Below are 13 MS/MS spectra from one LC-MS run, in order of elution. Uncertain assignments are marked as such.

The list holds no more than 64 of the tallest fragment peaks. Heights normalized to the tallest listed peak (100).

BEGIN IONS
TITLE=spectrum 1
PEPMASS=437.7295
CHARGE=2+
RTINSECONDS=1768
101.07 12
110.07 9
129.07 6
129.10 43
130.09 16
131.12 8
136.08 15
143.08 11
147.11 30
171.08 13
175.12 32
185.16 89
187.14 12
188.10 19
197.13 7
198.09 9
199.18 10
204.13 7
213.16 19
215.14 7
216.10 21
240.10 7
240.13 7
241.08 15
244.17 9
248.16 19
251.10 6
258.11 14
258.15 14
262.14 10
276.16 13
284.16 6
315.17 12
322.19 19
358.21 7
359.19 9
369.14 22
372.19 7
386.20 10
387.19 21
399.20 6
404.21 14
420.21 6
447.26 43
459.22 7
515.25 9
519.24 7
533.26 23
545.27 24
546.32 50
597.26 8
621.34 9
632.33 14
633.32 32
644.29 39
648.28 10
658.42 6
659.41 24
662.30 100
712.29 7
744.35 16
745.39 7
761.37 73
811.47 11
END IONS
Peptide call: LVEEQEK
ID confidence: confident
Chemical formula: C37H63N9O15 | Theoretical neutral mass: 873.4444 Da
What each peak is:
- y1-H2O, 129.10
- y1-NH3, 130.09
- y1, 147.11
- a2, 185.16
- b2, 213.16
- internal EQ-H2O, 240.10
- internal EQ, 258.11
- y2-H2O, 258.15
- y2, 276.16
- y3-H2O, 386.20
- y3-NH3, 387.19
- y3, 404.21
- y4-H2O, 515.25
- y4, 533.26
- y5-H2O, 644.29
- y5, 662.30
- y6, 761.37

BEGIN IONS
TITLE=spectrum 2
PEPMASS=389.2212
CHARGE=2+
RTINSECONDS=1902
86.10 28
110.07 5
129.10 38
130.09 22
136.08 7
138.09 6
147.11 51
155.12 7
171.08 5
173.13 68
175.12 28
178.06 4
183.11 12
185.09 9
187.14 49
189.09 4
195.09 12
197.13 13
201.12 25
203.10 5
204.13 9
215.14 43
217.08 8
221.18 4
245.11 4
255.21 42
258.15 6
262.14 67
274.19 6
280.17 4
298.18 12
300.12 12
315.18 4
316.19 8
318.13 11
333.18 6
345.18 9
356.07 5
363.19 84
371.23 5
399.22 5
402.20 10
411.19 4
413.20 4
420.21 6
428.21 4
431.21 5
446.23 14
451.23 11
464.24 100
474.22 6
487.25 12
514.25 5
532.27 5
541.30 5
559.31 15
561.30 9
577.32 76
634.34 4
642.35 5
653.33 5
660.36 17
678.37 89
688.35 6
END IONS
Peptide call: VTLTTDK
ID confidence: confident
Chemical formula: C33H60N8O13 | Theoretical neutral mass: 776.4280 Da
What each peak is:
- imm. L/I, 86.10
- y1-H2O, 129.10
- y1-NH3, 130.09
- y1, 147.11
- a2, 173.13
- b2-H2O, 183.11
- internal TT-H2O, 185.09
- internal TL-CO, 187.14
- internal TD-CO, 189.09
- internal TL-H2O, 197.13
- b2, 201.12
- internal TT, 203.10
- internal TL, 215.14
- internal TD, 217.08
- y2-NH3, 245.11
- y2, 262.14
- internal TLT-H2O, 298.18
- internal TTD-H2O, 300.12
- internal TLT, 316.19
- internal TTD, 318.13
- y3-H2O, 345.18
- y3, 363.19
- internal LTTD, 431.21
- y4-H2O, 446.23
- y4, 464.24
- y5-H2O, 559.31
- y5, 577.32
- y6-H2O, 660.36
- y6, 678.37

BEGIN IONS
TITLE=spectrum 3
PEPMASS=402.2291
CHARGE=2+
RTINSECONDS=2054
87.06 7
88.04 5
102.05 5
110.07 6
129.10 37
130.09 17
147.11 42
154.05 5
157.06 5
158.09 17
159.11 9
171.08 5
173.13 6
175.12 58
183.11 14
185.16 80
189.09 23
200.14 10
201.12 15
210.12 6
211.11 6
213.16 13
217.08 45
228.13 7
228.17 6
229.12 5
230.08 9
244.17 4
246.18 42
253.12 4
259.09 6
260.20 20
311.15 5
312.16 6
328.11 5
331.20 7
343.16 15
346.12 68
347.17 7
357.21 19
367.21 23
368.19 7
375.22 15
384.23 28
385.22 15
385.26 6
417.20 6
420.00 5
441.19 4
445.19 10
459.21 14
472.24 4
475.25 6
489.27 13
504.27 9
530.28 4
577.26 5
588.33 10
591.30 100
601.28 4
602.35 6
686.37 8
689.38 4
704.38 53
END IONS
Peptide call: SLEVEVK
ID confidence: possible
What each peak is:
- imm. E, 102.05
- y1-H2O, 129.10
- y1-NH3, 130.09
- y1, 147.11
- a2, 173.13
- b2-H2O, 183.11
- b2, 201.12
- y2-H2O, 228.17
- y2, 246.18
- b3-H2O, 312.16
- y3-H2O, 357.21
- y3, 375.22

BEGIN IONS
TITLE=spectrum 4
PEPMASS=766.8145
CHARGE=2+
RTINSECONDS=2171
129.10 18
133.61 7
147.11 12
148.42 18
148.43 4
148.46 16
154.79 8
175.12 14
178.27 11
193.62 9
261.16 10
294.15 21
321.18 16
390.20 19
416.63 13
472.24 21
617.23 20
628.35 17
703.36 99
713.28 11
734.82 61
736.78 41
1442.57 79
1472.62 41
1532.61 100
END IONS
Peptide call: no confident match

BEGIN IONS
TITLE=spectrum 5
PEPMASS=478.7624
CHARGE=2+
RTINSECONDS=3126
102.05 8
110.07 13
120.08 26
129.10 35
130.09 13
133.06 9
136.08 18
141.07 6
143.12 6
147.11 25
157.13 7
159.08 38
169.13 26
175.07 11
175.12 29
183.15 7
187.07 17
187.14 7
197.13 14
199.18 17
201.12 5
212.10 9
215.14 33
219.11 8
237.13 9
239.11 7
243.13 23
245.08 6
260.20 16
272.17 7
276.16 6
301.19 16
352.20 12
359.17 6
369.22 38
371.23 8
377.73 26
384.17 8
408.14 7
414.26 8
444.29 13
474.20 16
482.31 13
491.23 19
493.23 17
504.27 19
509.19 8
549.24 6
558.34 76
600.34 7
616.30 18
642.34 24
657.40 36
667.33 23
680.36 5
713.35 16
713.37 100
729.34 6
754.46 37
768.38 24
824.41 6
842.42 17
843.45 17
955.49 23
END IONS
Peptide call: DSPVNGVIR
ID confidence: probable
Chemical formula: C40H69N13O14 | Theoretical neutral mass: 955.5087 Da
What each peak is:
- a2, 175.07
- y1, 175.12
- y7²⁺, 377.73
- y4, 444.29
- y5, 558.34
- y6, 657.40
- y7, 754.46
Probably mixed in: LEAC[Carbamidomethyl]LPPR/2 at m/z 478.25, with b2 243.13, y2 272.17, y3 369.22, b4 474.20, y4 482.31, y5 642.34, y6 713.37, y7 842.42

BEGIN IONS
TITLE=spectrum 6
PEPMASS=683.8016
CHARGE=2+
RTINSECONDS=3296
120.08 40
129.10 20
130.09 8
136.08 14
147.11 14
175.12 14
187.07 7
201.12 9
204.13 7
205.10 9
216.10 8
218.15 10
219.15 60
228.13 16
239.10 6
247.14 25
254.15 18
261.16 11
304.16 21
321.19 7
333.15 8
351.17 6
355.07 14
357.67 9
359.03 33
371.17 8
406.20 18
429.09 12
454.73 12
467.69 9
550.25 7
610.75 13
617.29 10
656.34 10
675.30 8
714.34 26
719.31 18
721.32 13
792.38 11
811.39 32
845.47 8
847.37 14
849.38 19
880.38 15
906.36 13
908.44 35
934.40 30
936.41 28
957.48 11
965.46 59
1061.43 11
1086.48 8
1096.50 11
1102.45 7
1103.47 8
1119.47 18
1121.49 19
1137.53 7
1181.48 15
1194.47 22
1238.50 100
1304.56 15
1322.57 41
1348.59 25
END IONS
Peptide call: unidentified
Seems to contain ions of: GTLMGPPPPTDER/2 at m/z 684.34, with y1 175.12, y2 304.16, y5 617.29, y6 714.34, y7 811.39, y8 908.44, y9 965.46

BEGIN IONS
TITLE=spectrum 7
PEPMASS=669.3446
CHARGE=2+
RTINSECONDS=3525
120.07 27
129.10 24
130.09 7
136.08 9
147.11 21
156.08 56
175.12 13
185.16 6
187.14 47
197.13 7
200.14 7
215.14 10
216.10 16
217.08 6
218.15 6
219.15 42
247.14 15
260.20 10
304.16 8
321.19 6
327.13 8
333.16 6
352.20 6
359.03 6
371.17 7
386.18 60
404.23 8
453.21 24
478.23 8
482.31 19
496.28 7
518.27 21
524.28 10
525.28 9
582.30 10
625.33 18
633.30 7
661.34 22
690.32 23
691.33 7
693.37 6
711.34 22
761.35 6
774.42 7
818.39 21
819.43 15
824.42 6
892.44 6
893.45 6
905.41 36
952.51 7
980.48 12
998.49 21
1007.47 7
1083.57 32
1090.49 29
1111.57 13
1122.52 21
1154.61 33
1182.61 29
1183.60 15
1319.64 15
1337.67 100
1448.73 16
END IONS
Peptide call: unknown

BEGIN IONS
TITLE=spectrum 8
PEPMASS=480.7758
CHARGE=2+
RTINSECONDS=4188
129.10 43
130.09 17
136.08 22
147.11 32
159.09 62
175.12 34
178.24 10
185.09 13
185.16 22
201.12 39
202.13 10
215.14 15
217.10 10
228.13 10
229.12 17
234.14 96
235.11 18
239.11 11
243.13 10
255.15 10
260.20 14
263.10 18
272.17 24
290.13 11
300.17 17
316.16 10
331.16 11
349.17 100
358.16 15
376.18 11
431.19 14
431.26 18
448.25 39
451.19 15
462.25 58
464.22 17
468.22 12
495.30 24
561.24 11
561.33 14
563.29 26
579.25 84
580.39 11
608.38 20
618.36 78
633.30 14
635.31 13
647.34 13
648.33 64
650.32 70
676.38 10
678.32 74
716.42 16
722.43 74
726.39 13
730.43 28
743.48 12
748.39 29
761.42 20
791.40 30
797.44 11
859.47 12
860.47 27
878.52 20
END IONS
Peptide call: no reliable match

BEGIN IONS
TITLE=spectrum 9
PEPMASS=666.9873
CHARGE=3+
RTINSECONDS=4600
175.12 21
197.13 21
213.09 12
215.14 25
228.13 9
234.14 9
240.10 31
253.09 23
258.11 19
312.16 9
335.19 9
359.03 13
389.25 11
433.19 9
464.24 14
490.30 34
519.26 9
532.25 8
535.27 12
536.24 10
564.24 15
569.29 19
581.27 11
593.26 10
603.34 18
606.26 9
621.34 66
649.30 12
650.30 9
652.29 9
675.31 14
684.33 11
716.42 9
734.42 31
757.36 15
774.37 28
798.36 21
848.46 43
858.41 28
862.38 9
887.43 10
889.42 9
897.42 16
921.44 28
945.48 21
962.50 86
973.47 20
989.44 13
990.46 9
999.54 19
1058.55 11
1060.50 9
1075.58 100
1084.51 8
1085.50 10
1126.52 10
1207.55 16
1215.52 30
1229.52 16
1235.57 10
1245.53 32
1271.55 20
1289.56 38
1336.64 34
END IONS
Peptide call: EIEPSHVFYVNDSFTSK
ID confidence: confident
Chemical formula: C91H131N21O30 | Theoretical neutral mass: 1997.9371 Da
What each peak is:
- a2, 215.14
- y2, 234.14
- y3, 335.19
- y5, 569.29
- b11-H2O²⁺, 649.30
- b6-H2O, 675.31
- y6, 684.33
- y13-NH3²⁺, 757.36
- b7-H2O, 774.37
- y7, 798.36
- y8, 897.42
- b8-H2O, 921.44
- y9, 1060.50
- b9-H2O, 1084.51
- y10, 1207.55
Probably mixed in: EQLNNLMTTLR/2 at m/z 666.85, with y1 175.12, b2 258.11, y3 389.25, y4 490.30, y5 621.34, y6 734.42, y7 848.46, y8 962.50, y9 1075.58

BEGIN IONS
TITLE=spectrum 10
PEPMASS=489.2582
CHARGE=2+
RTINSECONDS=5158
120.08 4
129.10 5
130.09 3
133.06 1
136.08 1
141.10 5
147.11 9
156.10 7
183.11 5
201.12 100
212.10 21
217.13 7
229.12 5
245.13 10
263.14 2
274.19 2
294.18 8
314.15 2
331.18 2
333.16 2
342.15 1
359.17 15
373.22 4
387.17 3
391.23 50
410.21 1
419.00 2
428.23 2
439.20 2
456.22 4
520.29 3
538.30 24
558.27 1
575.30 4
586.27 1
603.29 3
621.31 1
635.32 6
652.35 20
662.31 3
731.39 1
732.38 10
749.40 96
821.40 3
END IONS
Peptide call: DIPNFPFK
ID confidence: confident
Chemical formula: C48H68N10O12 | Theoretical neutral mass: 976.5018 Da
What each peak is:
- imm. F, 120.08
- y1-H2O, 129.10
- y1-NH3, 130.09
- y1, 147.11
- a2, 201.12
- internal PN, 212.10
- internal FP-CO, 217.13
- b2, 229.12
- internal FP, 245.13
- y2, 294.18
- internal PNF, 359.17
- y3-H2O, 373.22
- y3, 391.23
- internal PNFP, 456.22
- y4-H2O, 520.29
- y4, 538.30
- internal PNFPF, 603.29
- y5-NH3, 635.32
- y5, 652.35
- y6-NH3, 732.38
- y6, 749.40

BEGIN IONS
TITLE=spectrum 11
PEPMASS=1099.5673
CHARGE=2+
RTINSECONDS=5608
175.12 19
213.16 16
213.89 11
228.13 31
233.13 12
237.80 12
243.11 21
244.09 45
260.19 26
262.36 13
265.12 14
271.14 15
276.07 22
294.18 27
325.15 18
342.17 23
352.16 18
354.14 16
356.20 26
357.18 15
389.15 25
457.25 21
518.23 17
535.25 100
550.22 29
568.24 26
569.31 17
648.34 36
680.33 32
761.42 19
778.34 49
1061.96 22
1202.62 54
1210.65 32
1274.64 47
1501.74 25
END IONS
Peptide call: ENLNNLNLAAQNQLIC[Carbamidomethyl]DLK
ID confidence: probable
Chemical formula: C92H156N28O32S | Theoretical neutral mass: 2197.1161 Da
What each peak is:
- b2, 244.09
- y2, 260.19
- internal AAQ, 271.14
- internal NLN, 342.17
- b3, 357.18
- internal IC[Carbamidomethyl]D, 389.15
- y4-NH3, 518.23
- y4, 535.25
- y5, 648.34
- b6-H2O, 680.33
- y6, 761.42
- y10, 1202.62

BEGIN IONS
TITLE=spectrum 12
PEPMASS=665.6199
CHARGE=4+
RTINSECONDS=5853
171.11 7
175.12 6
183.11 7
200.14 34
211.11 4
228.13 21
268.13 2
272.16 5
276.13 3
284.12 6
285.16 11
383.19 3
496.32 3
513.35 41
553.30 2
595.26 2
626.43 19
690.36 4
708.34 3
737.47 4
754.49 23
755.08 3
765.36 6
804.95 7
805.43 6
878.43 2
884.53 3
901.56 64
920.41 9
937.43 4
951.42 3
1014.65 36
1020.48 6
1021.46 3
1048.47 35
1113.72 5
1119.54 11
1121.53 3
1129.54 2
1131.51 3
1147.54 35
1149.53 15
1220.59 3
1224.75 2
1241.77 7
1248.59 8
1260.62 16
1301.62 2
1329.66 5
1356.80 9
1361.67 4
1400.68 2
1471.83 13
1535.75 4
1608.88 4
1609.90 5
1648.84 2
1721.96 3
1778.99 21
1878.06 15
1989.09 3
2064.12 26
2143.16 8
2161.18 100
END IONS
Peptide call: unassigned

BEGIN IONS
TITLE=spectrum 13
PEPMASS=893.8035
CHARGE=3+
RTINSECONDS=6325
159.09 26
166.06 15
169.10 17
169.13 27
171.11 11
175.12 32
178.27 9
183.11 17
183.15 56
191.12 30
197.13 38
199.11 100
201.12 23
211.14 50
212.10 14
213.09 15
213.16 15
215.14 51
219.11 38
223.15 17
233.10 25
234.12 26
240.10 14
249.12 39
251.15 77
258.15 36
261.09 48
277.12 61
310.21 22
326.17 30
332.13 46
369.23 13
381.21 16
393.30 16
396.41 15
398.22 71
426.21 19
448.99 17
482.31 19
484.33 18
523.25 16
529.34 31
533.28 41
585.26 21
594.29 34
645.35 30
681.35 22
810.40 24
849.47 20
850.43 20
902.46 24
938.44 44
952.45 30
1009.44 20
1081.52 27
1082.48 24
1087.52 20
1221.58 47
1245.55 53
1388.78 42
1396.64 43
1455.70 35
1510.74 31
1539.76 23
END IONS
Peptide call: unknown

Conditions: Experimental condition: organism: Cuerna striata; material: spermatostyles (pooled from several males); extract: SDS-PAGE gel slice, in-gel tryptic digest; fraction: gel slice 2. The peptides come from proteins digested with trypsin. Instrument for these spectra: Orbitrap Fusion Lumos.